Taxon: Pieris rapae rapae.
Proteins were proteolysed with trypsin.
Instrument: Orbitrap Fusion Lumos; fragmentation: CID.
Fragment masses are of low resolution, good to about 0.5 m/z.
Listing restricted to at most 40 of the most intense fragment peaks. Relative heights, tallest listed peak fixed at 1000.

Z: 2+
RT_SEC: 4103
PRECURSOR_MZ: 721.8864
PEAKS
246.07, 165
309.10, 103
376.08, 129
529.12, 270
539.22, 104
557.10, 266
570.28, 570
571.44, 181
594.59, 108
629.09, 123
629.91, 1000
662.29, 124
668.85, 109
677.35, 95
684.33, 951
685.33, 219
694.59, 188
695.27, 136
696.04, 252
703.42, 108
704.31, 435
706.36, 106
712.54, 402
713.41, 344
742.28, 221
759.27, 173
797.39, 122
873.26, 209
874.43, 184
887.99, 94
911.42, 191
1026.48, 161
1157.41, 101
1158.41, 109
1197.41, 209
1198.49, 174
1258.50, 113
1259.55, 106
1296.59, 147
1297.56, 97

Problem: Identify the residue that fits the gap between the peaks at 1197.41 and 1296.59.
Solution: The gap is 99.18, which matches valine (V), residue mass 99.07.

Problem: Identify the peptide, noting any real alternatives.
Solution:
1. AITMDNINPNIVK [confident, 99%]

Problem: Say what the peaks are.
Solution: 629.91 is y11 2+, 684.33 is y6, 570.28 is y5, 712.54 is precursor-H2O 2+, 742.28 is b7-NH3, 685.33 is y6 iso1, 1197.41 is b11, 873.26 is b8, 911.42 is y8, 571.44 is y5 iso1, 1198.49 is b11 iso1, 759.27 is b7, 246.07 is y2, 1026.48 is y9, 1296.59 is b12, 629.09 is b6-NH3, 797.39 is y7, 1258.50 is y11, 1259.55 is y11 iso1, 1157.41 is y10, 1297.56 is b12 iso1, 677.35 is y12-H2O 2+

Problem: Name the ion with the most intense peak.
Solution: The peak at m/z 629.91 belongs to y11 2+, i.e. the last 11 residues (TMDNINPNIVK), charge 2+.

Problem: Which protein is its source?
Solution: alanine transaminase (PMACD_LOCUS13548, A0A821WRV3, Pieris macdunnoughi), residues 49 to 61.